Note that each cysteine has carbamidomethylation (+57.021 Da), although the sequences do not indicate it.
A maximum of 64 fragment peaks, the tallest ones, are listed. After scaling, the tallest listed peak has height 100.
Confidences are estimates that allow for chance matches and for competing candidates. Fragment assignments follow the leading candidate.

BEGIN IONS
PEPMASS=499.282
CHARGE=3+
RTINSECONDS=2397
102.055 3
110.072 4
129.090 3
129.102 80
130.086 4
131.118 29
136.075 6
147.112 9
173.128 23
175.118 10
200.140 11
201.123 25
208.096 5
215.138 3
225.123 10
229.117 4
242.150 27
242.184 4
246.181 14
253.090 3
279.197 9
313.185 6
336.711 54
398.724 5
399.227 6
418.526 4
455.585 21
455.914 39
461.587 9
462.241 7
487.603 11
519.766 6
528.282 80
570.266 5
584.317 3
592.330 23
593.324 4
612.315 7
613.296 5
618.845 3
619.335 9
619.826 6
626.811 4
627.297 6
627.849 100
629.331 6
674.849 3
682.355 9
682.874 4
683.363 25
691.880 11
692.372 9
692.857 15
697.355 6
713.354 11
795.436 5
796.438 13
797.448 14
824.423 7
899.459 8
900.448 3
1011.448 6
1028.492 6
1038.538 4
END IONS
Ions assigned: y1+ 175.118, y4++ 279.197, y5++ 336.711, y9++ 528.282, y10++ 592.330, y11++ 627.849, y12++ 691.880, y12+++ 461.587, b2+ 242.150, b3+ 313.185, b8+ 824.423, y9-NH3+ 1038.538, y9-NH3++ 519.766, y11-H2O++ 618.845, y11-NH3++ 619.335, y12-H2O++ 682.874, y12-NH3++ 683.363, b2-NH3+ 225.123, b7-NH3+ 692.372, int(AK) 200.140
Likeliest peptide: LQAKPNGDDRLLR
How sure: 99%
Modifications: none | Molecular formula: C63H110N22O20 | Theoretical neutral mass: 1494.8267 Da | Protein's organism: Bacteroides intestinalis | Stretches of unproven order: P5-D8, R10-L12

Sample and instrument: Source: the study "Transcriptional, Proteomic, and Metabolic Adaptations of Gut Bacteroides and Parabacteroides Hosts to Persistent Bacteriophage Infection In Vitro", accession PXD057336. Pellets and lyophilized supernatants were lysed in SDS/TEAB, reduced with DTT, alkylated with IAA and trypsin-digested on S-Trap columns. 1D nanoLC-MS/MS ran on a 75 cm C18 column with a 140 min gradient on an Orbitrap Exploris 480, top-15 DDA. Protease used: trypsin. Spectra were acquired by HCD fragmentation; the instrument was Orbitrap Exploris 480.